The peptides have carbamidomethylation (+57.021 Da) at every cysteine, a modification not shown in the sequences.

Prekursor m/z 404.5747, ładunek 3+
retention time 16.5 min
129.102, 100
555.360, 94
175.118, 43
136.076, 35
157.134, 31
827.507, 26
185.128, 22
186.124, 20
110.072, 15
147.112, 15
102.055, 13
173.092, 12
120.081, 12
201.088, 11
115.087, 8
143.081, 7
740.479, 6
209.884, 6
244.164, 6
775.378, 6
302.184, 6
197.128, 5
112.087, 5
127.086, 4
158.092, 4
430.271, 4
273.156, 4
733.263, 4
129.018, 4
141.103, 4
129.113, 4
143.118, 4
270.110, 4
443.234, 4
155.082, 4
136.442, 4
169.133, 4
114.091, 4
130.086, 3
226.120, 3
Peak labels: 175.118 y1, 555.360 y5, 740.479 y7, 827.507 y8, 185.128 b2, 158.092 y1-NH3, 157.134 a2, 273.156 internal SGK, 102.055 immonium E, 112.087 immonium R-NH3, 129.113 immonium R
Sequences that fit:
1. LAAESGKPVLAR 0.90
PTMs: none
Formula: C53H94N16O16
Explained intensity: 44%
Backbone bonds with an ion: 5 of 11
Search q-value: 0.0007
From protein: Vacuolar ATP synthase subunit D (PHATRDRAFT_51058, B7G360)
Location: 222-233
Organism: Phaeodactylum tricornutum

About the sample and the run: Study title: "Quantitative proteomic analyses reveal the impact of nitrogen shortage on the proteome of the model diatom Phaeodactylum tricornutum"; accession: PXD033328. The sample derives from Phaeodactylum tricornutum. Proteins were digested with trypsin. The measurements used Q Exactive HF as the mass spectrometer and HCD for fragmentation.